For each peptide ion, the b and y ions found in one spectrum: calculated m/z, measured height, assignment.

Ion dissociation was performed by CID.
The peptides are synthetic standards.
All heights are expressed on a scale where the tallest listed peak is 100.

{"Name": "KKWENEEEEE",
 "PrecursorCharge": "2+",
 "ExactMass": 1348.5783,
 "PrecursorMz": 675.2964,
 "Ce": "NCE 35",
 "data": {"257.197": [5, "b2+"], "277.103": [3, "y2+"], "443.277": [8, "b3+"], "472.727": [5, "b7++"], "535.188": [2, "y4+"], "537.249": [13, "b8++"], "572.319": [6, "b4+"], "601.770": [100, "b9++"], "611.249": [5, "y9++"], "664.231": [1, "y5+"], "686.362": [5, "b5+"], "778.274": [10, "y6+"], "815.405": [13, "b6+"], "907.316": [1, "y7+"], "944.447": [16, "b7+"], "1073.490": [41, "b8+"], "1093.396": [7, "y8+"], "1202.532": [11, "b9+"]}}

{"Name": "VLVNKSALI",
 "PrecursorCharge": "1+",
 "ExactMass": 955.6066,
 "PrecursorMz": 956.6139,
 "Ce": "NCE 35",
 "data": {"312.228": [1, "b3+"], "426.271": [4, "b4+"], "531.350": [5, "y5+"], "554.366": [11, "b5+"], "641.398": [15, "b6+"], "645.393": [10, "y6+"], "712.435": [30, "b7+"], "744.461": [6, "y7+"], "825.519": [100, "b8+"]}}

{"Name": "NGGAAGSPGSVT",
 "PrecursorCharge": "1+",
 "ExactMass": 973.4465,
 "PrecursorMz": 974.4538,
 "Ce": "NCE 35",
 "data": {"428.189": [1, "b6+"], "460.240": [100, "y5+"], "515.221": [7, "b7+"], "547.272": [11, "y6+"], "604.294": [10, "y7+"], "669.295": [3, "b9+"], "675.331": [10, "y8+"], "746.368": [4, "y9+"], "756.327": [16, "b10+"], "803.389": [4, "y10+"], "855.396": [80, "b11+"], "860.411": [7, "y11+"]}}

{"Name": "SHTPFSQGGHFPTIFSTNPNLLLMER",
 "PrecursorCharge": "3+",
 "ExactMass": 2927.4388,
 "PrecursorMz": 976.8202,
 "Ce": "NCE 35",
 "data": {"326.146": [6, "b3+"], "435.202": [5, "y3+"], "493.279": [1, "y8++"], "518.733": [2, "b10++"], "548.286": [5, "y4+"], "570.267": [2, "b5+"], "592.268": [3, "b11++"], "661.370": [5, "y5+"], "691.318": [4, "b13++"], "717.874": [1, "y12++"], "747.860": [16, "b14++"], "774.454": [3, "y6+"], "785.358": [2, "b7+"], "821.394": [19, "b15++"], "842.379": [3, "b8+"], "864.910": [10, "b16++"], "873.466": [13, "y15++"], "888.497": [5, "y7+"], "899.401": [1, "b9+"], "915.434": [8, "b17++"], "947.001": [12, "y16++"], "985.550": [47, "y8+"], "1020.982": [2, "b19++"], "1036.459": [5, "b10+"], "1044.041": [1, "y18++"], "1072.552": [3, "y19++"], "1078.003": [1, "b20++"], "1099.593": [16, "y9+"], "1134.545": [7, "b21++"], "1136.581": [1, "y20++"], "1180.097": [4, "y21++"], "1183.528": [15, "b11+"], "1191.087": [8, "b22++"], "1200.641": [12, "y10+"], "1247.629": [10, "b23++"], "1253.631": [3, "y22++"], "1287.673": [18, "y11+"], "1302.157": [100, "y23++"], "1352.681": [37, "y24++"], "1377.671": [5, "b25++"], "1434.741": [19, "y12+"], "1494.712": [1, "b14+"], "1547.825": [3, "y13+"], "1641.781": [1, "b15+"], "1745.925": [8, "y15+"], "1892.994": [1, "y16+"]}}

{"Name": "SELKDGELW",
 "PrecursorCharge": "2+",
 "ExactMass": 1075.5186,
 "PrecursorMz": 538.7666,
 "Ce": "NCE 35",
 "data": {"205.097": [42, "y1+"], "217.082": [32, "b2+"], "318.181": [22, "y2+"], "330.166": [12, "b3+"], "380.180": [3, "b7++"], "430.729": [3, "y7++"], "436.722": [13, "b8++"], "447.224": [2, "y3+"], "458.261": [6, "b4+"], "495.251": [4, "y8++"], "504.245": [3, "y4+"], "573.288": [3, "b5+"], "619.272": [8, "y5+"], "630.309": [2, "b6+"], "747.367": [28, "y6+"], "759.352": [26, "b7+"], "860.451": [74, "y7+"], "872.436": [100, "b8+"]}}

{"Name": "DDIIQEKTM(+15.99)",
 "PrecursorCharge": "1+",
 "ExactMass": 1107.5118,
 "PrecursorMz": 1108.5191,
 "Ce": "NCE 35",
 "data": {"344.145": [6, "b3+"], "395.196": [14, "y3+"], "457.229": [8, "b4+"], "524.238": [15, "y4+"], "585.288": [9, "b5+"], "652.297": [15, "y5+"], "714.330": [43, "b6+"], "765.381": [14, "y6+"], "842.425": [13, "b7+"], "878.465": [45, "y7+"], "943.473": [100, "b8+"], "993.492": [40, "y8+"]}}

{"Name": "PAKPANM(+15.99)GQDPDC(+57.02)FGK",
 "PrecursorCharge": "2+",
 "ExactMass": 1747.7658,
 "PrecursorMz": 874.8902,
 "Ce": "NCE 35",
 "data": {"297.192": [4, "b3+"], "351.203": [1, "y3+"], "465.282": [1, "b5+"], "511.233": [16, "y4+"], "512.214": [2, "y9++"], "579.325": [2, "b6+"], "723.313": [100, "y6+"], "726.798": [18, "y13++"], "773.327": [2, "b14++"], "783.382": [1, "b8+"], "790.845": [16, "y14++"], "801.837": [3, "b15++"], "826.364": [4, "y15++"], "838.340": [5, "y7+"], "911.440": [3, "b9+"], "1023.420": [6, "y9+"], "1026.467": [74, "b10+"], "1170.455": [3, "y10+"], "1238.547": [14, "b12+"], "1284.498": [3, "y11+"], "1355.536": [1, "y12+"], "1398.578": [1, "b13+"], "1452.588": [36, "y13+"], "1545.646": [1, "b14+"]}}

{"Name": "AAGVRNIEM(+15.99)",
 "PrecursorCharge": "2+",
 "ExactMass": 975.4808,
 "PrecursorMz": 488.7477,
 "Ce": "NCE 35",
 "data": {"143.081": [3, "b2+"], "166.053": [37, "y1+"], "200.103": [7, "b3+"], "228.140": [1, "b5++"], "295.096": [24, "y2+"], "299.171": [12, "b4+"], "406.225": [5, "b8++"], "408.180": [13, "y3+"], "417.711": [76, "y7++"], "453.229": [17, "y8++"], "455.272": [11, "b5+"], "522.223": [7, "y4+"], "569.315": [6, "b6+"], "678.324": [49, "y5+"], "682.399": [62, "b7+"], "777.392": [5, "y6+"], "811.442": [100, "b8+"], "834.414": [34, "y7+"]}}

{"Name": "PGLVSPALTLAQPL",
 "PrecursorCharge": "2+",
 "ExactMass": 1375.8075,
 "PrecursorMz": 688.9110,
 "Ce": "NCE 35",
 "data": {"229.155": [37, "y2+"], "268.166": [3, "b3+"], "357.213": [8, "y3+"], "367.234": [8, "b4+"], "428.250": [4, "y4+"], "454.266": [12, "b5+"], "541.334": [29, "y5+"], "551.319": [1, "b6+"], "622.356": [11, "b7+"], "642.382": [41, "y6+"], "735.440": [45, "b8+"], "755.466": [3, "y7+"], "836.488": [35, "b9+"], "923.556": [18, "y9+"], "949.572": [12, "b10+"], "1010.588": [16, "y10+"], "1020.609": [19, "b11+"], "1148.667": [100, "b12+"]}}

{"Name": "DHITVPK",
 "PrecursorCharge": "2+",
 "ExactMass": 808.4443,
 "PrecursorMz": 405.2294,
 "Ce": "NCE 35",
 "data": {"147.113": [10, "y1+"], "244.166": [72, "y2+"], "253.093": [100, "b2+"], "343.234": [9, "y3+"], "347.716": [82, "y6++"], "366.177": [41, "b3+"], "444.282": [44, "y4+"], "467.225": [10, "b4+"], "557.366": [98, "y5+"], "566.293": [23, "b5+"], "663.346": [6, "b6+"]}}